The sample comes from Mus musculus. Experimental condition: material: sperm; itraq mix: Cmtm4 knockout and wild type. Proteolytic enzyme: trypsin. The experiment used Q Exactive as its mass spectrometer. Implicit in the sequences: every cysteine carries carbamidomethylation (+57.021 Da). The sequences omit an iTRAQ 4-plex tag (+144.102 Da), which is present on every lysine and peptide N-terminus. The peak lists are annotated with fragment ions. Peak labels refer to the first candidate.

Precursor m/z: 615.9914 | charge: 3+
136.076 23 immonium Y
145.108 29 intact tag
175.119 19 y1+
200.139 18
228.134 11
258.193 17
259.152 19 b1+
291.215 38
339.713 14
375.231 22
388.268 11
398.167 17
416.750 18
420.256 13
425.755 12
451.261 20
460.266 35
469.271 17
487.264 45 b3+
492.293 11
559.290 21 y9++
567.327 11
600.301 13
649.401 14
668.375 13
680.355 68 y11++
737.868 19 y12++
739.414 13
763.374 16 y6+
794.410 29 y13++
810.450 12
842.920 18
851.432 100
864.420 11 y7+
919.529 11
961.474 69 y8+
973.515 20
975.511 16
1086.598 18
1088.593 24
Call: NLDIERPTYTNLN[Ammonia-loss]R (very low, 35%) or NLDIERPTYTN[Ammonia-loss]LNR (very low, 35%)
The doubt is over which residue is modified.
Precursor neutral mass: 1844.952 Da